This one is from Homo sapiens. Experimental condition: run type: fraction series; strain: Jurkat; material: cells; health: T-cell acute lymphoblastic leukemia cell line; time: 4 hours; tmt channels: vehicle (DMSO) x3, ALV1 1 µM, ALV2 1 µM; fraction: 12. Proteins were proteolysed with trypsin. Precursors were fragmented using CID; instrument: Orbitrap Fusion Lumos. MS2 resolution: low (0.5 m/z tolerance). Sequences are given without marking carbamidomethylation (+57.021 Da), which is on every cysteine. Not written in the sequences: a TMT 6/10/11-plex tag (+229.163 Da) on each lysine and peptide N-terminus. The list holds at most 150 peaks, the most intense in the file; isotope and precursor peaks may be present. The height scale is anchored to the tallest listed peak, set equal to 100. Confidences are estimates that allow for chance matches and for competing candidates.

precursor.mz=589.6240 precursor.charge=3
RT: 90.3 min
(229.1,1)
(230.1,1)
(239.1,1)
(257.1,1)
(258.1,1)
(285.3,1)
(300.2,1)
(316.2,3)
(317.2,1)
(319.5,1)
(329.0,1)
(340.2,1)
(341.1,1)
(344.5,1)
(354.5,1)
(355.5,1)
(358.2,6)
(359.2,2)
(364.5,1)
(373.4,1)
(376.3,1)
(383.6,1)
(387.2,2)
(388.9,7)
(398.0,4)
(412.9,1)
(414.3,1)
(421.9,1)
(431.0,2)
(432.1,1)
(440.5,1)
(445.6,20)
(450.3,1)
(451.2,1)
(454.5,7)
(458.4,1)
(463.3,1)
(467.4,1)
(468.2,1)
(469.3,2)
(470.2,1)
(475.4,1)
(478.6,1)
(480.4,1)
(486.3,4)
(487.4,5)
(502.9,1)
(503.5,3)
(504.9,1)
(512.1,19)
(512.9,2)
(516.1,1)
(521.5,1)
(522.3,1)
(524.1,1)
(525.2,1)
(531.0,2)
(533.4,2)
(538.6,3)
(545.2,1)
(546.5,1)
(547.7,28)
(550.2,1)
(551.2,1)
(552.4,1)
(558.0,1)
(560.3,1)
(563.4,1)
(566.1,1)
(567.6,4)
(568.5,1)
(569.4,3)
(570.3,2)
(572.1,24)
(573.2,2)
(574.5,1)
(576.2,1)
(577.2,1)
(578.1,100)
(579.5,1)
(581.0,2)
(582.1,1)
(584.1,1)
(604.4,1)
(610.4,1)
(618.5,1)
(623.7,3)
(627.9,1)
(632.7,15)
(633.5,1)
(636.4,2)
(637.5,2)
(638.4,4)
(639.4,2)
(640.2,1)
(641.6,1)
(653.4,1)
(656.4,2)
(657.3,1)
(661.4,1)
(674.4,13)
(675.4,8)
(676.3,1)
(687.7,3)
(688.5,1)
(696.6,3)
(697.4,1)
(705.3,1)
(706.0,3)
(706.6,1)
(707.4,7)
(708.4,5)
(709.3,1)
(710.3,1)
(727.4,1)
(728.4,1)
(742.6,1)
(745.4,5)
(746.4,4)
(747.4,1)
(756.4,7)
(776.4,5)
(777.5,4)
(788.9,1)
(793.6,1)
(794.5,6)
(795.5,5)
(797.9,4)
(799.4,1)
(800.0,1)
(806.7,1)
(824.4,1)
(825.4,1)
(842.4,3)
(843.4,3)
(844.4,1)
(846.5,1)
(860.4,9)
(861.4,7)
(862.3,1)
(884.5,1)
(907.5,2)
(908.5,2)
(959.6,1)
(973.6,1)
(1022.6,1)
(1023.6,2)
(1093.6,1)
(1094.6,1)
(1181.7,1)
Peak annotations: 358.2 -> y3 +TTH, 486.3 -> y4 +Q, 674.4 -> y6 +ST, 745.4 -> y7 +A, 860.4 -> y8 +D, 487.4 -> y9^2 +L, 531.0 -> y10^2 +S, 707.4 -> b4, 794.5 -> b5 +S, 512.1 -> b7^2 +LD, 547.7 -> b8^2 +A, 569.4 -> y5-H2O, 842.4 -> y8-H2O, 776.4 -> b5-H2O, 632.7 -> b10-H2O^2
Suggested sequence: GYWASLDASTQTTH, 99%
Elemental formula: C75[13C]4H116N19[15N]O26
Precursor error: +1.6 ppm
Share of listed intensity explained: 28%
Bond coverage: 7 of 13
Source protein: Poly(rC)-binding protein 1 (PCBP1, Q15365)
Location: 269-282
Protein's organism: Homo sapiens
Termini: one end was not made by the enzyme
Stretches of unproven order: G1-A4, S9-T10, T12-H14